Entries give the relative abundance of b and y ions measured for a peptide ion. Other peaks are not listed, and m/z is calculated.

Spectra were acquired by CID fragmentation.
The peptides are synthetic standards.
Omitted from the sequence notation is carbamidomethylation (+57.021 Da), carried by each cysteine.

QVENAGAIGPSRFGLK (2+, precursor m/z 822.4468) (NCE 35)
#1 228.134|1 b2
#2 260.197|1 y2
#3 317.218|1 y3
#4 357.177|2 b3
#5 431.251|1 y8++
#6 464.287|3 y4
#7 471.220|3 b4
#8 523.311|8 y10++
#9 542.257|1 b5
#10 587.341|5 y12++
#11 590.807|2 b12++
#12 599.278|4 b6
#13 620.388|4 y5
#14 644.362|7 y13++
#15 664.341|3 b13++
#16 670.315|4 b7
#17 692.852|7 b14++
#18 707.420|6 y6
#19 708.883|7 y14++
#20 749.394|12 b15++
#21 758.418|32 y15++
#22 783.400|7 b8
#23 804.473|100 y7
#24 840.421|2 b9
#25 861.494|21 y8
#26 937.474|2 b10
#27 974.578|10 y9
#28 1024.506|2 b11
#29 1045.615|4 y10
#30 1102.637|9 y11
#31 1173.674|3 y12
#32 1180.607|2 b12
#33 1287.717|3 y13
#34 1327.675|1 b13
#35 1384.697|1 b14
#36 1416.759|3 y14
#37 1497.781|3 b15
#38 1515.828|2 y15

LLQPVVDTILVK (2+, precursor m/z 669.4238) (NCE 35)
#1 227.175|5 b2
#2 246.181|1 y2
#3 355.234|21 b3
#4 359.265|2 y3
#5 394.250|1 y7++
#6 443.784|1 y8++
#7 452.287|1 b4
#8 472.349|1 y4
#9 492.310|1 y9++
#10 551.355|2 b5
#11 556.340|33 y10++
#12 573.397|2 y5
#13 612.882|1 y11++
#14 650.424|3 b6
#15 688.424|7 y6
#16 765.451|1 b7
#17 787.492|6 y7
#18 866.498|1 b8
#19 886.561|1 y8
#20 979.582|1 b9
#21 983.614|100 y9
#22 1092.666|1 b10
#23 1111.672|5 y10
#24 1191.735|3 b11

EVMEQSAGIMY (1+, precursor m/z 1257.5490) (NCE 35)
#1 360.159|1 b3
#2 426.206|1 y3
#3 483.227|1 y4
#4 489.201|1 b4
#5 554.264|3 y5
#6 617.260|4 b5
#7 641.296|4 y6
#8 704.292|5 b6
#9 769.355|4 y7
#10 775.329|8 b7
#11 832.351|13 b8
#12 898.398|2 y8
#13 945.435|100 b9
#14 1029.438|3 y9
#15 1076.475|58 b10
#16 1128.506|1 y10

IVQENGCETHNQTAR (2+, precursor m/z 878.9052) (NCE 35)
#1 341.218|1 b3
#2 347.204|19 y3
#3 475.262|8 y4
#4 584.304|5 b5
#5 587.257|26 y10++
#6 589.305|99 y5
#7 641.325|8 b6
#8 641.778|8 b11++
#9 644.278|53 y11++
#10 708.800|21 y12++
#11 726.364|100 y6
#12 772.829|43 y13++
#13 791.849|6 b14++
#14 827.412|92 y7
#15 930.399|9 b8
#16 956.454|41 y8
#17 1031.446|7 b9
#18 1116.485|30 y9
#19 1168.505|33 b10
#20 1173.507|53 y10
#21 1282.548|29 b11
#22 1287.549|63 y11
#23 1410.607|11 b12
#24 1416.592|30 y12
#25 1511.654|7 b13
#26 1544.651|11 y13
#27 1582.691|15 b14

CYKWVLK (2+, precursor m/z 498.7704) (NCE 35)
#1 147.113|16 y1
#2 260.197|27 y2
#3 273.176|5 y4++
#4 324.101|14 b2
#5 337.223|7 y5++
#6 359.265|13 y3
#7 369.176|11 b5++
#8 418.755|6 y6++
#9 425.718|12 b6++
#10 452.196|13 b3
#11 545.345|37 y4
#12 638.276|9 b4
#13 673.440|44 y5
#14 737.344|49 b5
#15 836.503|7 y6
#16 850.428|100 b6

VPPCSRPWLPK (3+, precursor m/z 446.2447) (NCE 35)
#1 147.113|1 y1
#2 179.128|1 y3++
#3 197.128|6 b2
#4 244.166|1 y2
#5 272.168|1 y4++
#6 294.181|1 b3
#7 320.694|1 y5++
#8 349.176|1 b6++
#9 357.250|1 y3
#10 398.745|1 y6++
#11 454.212|1 b4
#12 490.742|1 b8++
#13 522.276|1 y8++
#14 541.244|1 b5
#15 543.329|1 y4
#16 547.284|1 b9++
#17 570.803|100 y9++
#18 595.811|1 b10++
#19 619.329|19 y10++
#20 640.382|1 y5
#21 697.345|1 b6
#22 794.398|1 b7
#23 796.483|1 y6
#24 1093.561|1 b9

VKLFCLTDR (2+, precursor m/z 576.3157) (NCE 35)
#1 175.119|4 y1
#2 228.171|15 b2
#3 290.146|3 y2
#4 324.681|2 b5++
#5 341.255|9 b3
#6 391.194|5 y3
#7 406.192|1 y6++
#8 431.746|1 b7++
#9 462.734|2 y7++
#10 488.323|4 b4
#11 489.260|1 b8++
#12 504.278|7 y4
#13 526.781|30 y8++
#14 648.354|3 b5
#15 664.308|19 y5
#16 761.438|3 b6
#17 811.377|51 y6
#18 862.486|3 b7
#19 924.461|100 y7
#20 977.512|12 b8
#21 1052.556|1 y8

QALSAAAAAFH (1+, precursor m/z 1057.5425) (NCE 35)
#1 303.145|8 y2
#2 313.187|1 b3
#3 374.182|24 y3
#4 400.219|1 b4
#5 445.219|31 y4
#6 471.256|1 b5
#7 516.257|33 y5
#8 542.293|3 b6
#9 587.294|26 y6
#10 613.330|8 b7
#11 658.331|16 y7
#12 684.367|28 b8
#13 745.363|32 y8
#14 755.405|60 b9
#15 858.447|26 y9
#16 902.473|100 b10
#17 929.484|12 y10

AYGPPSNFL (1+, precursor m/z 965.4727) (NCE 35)
#1 279.170|1 y2
#2 292.129|1 b3
#3 389.182|1 b4
#4 393.213|1 y3
#5 480.245|1 y4
#6 486.235|1 b5
#7 573.267|3 b6
#8 577.298|7 y5
#9 674.351|74 y6
#10 687.310|15 b7
#11 731.372|100 y7
#12 834.378|37 b8
#13 894.436|3 y8